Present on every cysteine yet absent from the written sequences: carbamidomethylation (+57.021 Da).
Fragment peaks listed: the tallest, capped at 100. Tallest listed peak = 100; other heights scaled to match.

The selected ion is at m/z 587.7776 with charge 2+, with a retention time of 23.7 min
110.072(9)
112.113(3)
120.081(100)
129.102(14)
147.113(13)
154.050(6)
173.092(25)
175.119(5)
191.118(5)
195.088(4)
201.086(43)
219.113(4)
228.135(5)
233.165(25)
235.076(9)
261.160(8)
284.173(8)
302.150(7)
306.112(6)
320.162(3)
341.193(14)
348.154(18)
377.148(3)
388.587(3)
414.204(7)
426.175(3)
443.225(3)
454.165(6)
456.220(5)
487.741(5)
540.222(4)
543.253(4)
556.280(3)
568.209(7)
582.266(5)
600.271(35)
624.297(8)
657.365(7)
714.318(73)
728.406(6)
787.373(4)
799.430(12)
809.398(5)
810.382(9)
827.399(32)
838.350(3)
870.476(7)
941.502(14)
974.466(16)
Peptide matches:
#1 EAFLNGSDGHK, probability 0.99
Modifications: none
Elemental formula: C50H75N15O18
Calculated mass: 1173.5415 Da
Precursor error: -0.7 ppm
Backbone bonds with an ion: 9 of 10
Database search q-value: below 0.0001
From protein: Cell adhesion molecule 4 (CADM4, Q8NFZ8)
Residues: 371-381
Residues the ladder does not order: E1-A2
Assignments:
110.072 immonium H
120.081 immonium F
129.102 y1-H2O
147.113 y1
173.092 a2
191.118 AF-CO internal
195.088 GH internal
201.086 b2
219.113 AF internal
228.135 LN internal
233.165 FL-CO internal
261.160 FL internal
284.173 y2
320.162 a3
341.193 y3
348.154 b3
414.204 y8(2+)
443.225 b4-H2O
456.220 y4
487.741 y9(2+)
543.253 y5
582.266 y6-H2O
600.271 y6
714.318 y7
809.398 y8-H2O
810.382 y8-NH3
827.399 y8
974.466 y9

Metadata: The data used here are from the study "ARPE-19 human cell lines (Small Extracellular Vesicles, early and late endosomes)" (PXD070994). Sample origin: Homo sapiens. Recorded for this sample: strain: ARPE-19; material: late endosomes; genotype: wild type. Proteins were digested with trypsin. Instrument = Q Exactive HF.